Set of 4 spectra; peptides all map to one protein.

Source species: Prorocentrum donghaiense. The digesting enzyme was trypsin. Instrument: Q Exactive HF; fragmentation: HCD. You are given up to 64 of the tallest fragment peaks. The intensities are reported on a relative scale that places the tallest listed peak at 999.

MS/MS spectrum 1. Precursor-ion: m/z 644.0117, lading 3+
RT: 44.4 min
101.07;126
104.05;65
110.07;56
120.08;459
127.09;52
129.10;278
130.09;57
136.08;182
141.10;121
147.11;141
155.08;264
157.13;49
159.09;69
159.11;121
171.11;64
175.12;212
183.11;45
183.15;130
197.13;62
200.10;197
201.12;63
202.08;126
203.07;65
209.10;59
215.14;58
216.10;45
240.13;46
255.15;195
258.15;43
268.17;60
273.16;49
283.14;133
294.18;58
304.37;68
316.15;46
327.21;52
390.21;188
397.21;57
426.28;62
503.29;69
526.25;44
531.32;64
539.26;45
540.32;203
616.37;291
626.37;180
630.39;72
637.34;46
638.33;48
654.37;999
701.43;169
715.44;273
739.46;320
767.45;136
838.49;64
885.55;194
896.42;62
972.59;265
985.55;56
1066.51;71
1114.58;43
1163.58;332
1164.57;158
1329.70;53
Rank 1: RLGVNNIPGIEEVNMFK, 0.99
Labelled peaks:
104.05: immonium M
120.08: immonium F
127.09: b2-NH3^2
129.10: y1-H2O
130.09: y1-NH3
147.11: y1
268.17: internal IPG
294.18: y2
327.21: b3
397.21: internal PGIE
426.28: b4
539.26: y4
540.32: b5
637.34: b6-NH3
638.33: y5
654.37: b6
739.46: a7
767.45: b7
896.42: y7
1066.51: y9
1163.58: y10

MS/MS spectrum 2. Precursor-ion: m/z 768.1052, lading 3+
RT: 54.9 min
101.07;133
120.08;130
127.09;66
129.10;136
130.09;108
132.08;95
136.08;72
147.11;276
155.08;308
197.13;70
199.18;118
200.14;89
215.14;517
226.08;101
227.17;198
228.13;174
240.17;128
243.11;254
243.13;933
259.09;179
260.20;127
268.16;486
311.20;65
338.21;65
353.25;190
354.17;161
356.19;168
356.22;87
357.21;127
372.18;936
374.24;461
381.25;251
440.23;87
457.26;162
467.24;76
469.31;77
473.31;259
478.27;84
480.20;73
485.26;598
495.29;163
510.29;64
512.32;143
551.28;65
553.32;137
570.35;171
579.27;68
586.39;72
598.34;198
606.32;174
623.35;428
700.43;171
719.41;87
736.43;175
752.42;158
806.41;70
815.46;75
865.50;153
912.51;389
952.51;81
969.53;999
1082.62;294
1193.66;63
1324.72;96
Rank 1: LEELLPGIINQLGPDNLVNLK, 0.99
Labelled peaks:
101.07: immonium Q
127.09: internal PG-CO
129.10: y1-H2O
130.09: y1-NH3
147.11: y1
155.08: internal PG
199.18: internal LL-CO
200.14: internal IN-CO
215.14: a2
227.17: internal LL
228.13: internal IN
243.11: internal NQ
243.13: b2
259.09: internal EE
260.20: y2
268.16: internal LPG
354.17: b3-H2O
356.19: internal INQ
356.22: internal ELL
357.21: y3-NH3
372.18: b3
374.24: y3
381.25: internal LLPG
457.26: a4
467.24: b4-H2O
473.31: y4
485.26: b4
495.29: internal PGIIN
570.35: a5
586.39: y5
598.34: b5
623.35: internal PGIINQ
700.43: y6
719.41: y13^2
752.42: b7
815.46: y7
865.50: b8
912.51: y8
952.51: y9-NH3
969.53: y9
1082.62: y10
1193.66: y11-NH3
1324.72: y12

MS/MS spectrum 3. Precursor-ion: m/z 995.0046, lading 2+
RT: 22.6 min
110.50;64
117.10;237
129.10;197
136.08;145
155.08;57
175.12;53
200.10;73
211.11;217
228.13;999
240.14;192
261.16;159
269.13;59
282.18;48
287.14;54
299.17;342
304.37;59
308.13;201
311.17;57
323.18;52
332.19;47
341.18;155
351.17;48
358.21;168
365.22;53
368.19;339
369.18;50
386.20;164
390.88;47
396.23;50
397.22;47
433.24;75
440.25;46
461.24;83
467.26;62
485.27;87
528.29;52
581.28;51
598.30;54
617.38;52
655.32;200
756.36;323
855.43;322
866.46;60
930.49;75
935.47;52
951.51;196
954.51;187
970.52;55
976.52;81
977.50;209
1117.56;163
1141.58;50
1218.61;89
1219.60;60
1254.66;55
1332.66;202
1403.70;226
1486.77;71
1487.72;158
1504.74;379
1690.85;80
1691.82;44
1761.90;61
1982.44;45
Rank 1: VQASVTANTYVVTGHAENK, 0.99
Labelled peaks:
129.10: y1-H2O
136.08: immonium Y
200.10: internal QA
211.11: b2-NH3
228.13: b2
261.16: y2
269.13: internal QAS-H2O
287.14: internal QAS
299.17: b3
358.21: a4
368.19: b4-H2O
369.18: b4-NH3
386.20: b4
461.24: y4
467.26: b5-H2O
485.27: b5
598.30: y5
655.32: y6
756.36: y7
855.43: y8
954.51: y9
1117.56: y10
1218.61: y11
1332.66: y12
1403.70: y13
1487.72: y14-NH3
1504.74: y14
1690.85: y16
1761.90: y17

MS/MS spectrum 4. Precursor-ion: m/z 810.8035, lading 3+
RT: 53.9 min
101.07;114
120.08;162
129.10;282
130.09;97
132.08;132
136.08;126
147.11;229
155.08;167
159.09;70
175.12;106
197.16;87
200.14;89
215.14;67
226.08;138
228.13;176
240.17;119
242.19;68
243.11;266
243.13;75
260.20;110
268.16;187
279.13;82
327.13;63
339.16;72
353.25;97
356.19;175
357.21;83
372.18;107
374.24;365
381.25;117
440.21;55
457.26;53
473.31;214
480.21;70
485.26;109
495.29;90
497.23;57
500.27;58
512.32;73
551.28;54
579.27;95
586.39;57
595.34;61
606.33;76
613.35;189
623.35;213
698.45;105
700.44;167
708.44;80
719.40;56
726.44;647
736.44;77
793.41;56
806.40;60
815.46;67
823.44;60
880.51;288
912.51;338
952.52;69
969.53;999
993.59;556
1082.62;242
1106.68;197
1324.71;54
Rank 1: KLEELLPGIINQLGPDNLVNLK, 0.99
Labelled peaks:
101.07: immonium Q
129.10: y1-H2O
130.09: y1-NH3
147.11: y1
155.08: internal PG
200.14: internal IN-CO
215.14: internal LE-CO
228.13: internal IN
242.19: b2
243.11: internal NQ
243.13: internal LE
260.20: y2
268.16: internal LPG
327.13: internal PDN
356.19: internal INQ
357.21: y3-NH3
372.18: internal LEE
374.24: y3
381.25: internal LLPG
440.21: internal PDNL
473.31: y4
485.26: internal LEEL
495.29: internal PGIIN
500.27: b4
586.39: y5
595.34: b5-H2O
613.35: b5
623.35: internal PGIINQ
698.45: a6
700.44: y6
719.40: y13^2
726.44: b6
815.46: y7
880.51: b8
912.51: y8
969.53: y9
993.59: b9
1082.62: y10
1106.68: b10
1324.71: y12

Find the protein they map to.
Nascent polypeptide-associated complex subunit beta (PCOR1329_LOCUS74879, A0ABN9XA52, Prorocentrum cordatum).

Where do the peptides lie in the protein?
RLGVNNIPGIEEVNMFK (64-80), VQASVTANTYVVTGHAENK (93-111), KLEELLPGIINQLGPDNLVNLK (112-133), LEELLPGIINQLGPDNLVNLK (113-133).

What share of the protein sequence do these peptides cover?
The peptides cover 58 of the 170 residues, i.e. 34%.